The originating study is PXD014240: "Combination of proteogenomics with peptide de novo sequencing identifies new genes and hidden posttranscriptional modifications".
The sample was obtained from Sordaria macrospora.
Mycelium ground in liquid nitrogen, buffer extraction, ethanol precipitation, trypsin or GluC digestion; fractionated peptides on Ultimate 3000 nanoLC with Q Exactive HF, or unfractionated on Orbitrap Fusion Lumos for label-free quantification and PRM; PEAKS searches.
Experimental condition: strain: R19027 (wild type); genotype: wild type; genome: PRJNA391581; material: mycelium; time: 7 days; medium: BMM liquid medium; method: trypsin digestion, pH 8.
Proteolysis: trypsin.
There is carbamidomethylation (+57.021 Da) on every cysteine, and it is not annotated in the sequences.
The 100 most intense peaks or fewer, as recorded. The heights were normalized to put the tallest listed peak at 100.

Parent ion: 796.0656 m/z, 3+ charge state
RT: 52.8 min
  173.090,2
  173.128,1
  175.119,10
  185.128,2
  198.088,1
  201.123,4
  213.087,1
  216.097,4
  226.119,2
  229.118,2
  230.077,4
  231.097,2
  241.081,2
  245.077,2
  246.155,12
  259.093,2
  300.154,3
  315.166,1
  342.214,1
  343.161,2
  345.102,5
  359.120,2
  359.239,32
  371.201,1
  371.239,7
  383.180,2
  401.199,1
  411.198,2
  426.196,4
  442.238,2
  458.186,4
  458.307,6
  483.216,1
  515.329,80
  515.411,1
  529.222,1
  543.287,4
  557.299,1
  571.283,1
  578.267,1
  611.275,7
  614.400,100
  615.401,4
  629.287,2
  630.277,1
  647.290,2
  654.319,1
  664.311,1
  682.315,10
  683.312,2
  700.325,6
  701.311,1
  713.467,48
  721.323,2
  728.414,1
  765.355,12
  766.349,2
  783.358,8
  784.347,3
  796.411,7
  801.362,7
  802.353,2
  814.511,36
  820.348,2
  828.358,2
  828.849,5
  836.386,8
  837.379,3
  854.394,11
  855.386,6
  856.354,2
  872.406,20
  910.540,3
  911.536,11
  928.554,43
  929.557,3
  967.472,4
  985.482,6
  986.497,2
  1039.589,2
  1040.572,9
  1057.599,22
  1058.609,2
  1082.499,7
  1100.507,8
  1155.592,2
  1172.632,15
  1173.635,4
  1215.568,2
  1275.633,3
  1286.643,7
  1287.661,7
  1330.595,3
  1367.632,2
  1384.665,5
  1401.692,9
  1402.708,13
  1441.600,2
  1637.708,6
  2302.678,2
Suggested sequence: EEGKGGAATALDNDENTVVGVIAR
Reliability: 0.99
Chemical formula: C98H164N30O39
Calculated monoisotopic mass: 2385.1772 Da
Precursor error: -0.9 ppm
Explained intensity: 84%
Cleavages seen: 18 of 23
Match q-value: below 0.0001
Source protein: Superoxide dismutase 1 copper chaperone (SMACR_02125, A0A8S8ZUX1)
Protein's organism: Sordaria macrospora
Observed mass: 2385.175 Da
Interpreted peaks: int AT at 173.09, int TV-CO at 173.13, y1+ at 175.12, int AL at 185.13, int NT-H2O at 198.09, int TV at 201.12, int NT at 216.10, int LD at 229.12, int DN at 230.08, a2+ at 231.10, b2-H2O+ at 241.08, int DE at 245.08, y2+ at 246.16, b2+ at 259.09, int ALD at 300.15, int EGK at 315.17, y3-NH3+ at 342.21, int LDN at 343.16, int DND at 345.10, int NDE at 359.12, y3+ at 359.24, int TALD at 401.20, b4-H2O+ at 426.20, int LDND at 458.19, y4+ at 458.31, b5-H2O+ at 483.22, y5+ at 515.33, b7-H2O+ at 611.28, y6+ at 614.40, y6+ iso1 at 615.40, b7+ at 629.29, b8-H2O+ at 682.32, b8+ at 700.33, y7+ at 713.47, b9-H2O+ at 783.36, b9-NH3+ at 784.35, b9+ at 801.36, y8+ at 814.51, b17-H2O++ at 828.36, b17-NH3++ at 828.85, b10-H2O+ at 854.39, b10-NH3+ at 855.39, b10+ at 872.41, y9-H2O+ at 910.54, y9-NH3+ at 911.54, y9+ at 928.55, y9+ iso1 at 929.56, b11-H2O+ at 967.47, b11+ at 985.48, y10-H2O+ at 1039.59, y10-NH3+ at 1040.57, y10+ at 1057.60, y10+ iso1 at 1058.61, b12-H2O+ at 1082.50, b12+ at 1100.51, y11-NH3+ at 1155.59, y11+ at 1172.63, y11+ iso1 at 1173.64, y13-NH3+ at 1384.67, y13+ at 1401.69, b15-NH3+ at 1441.60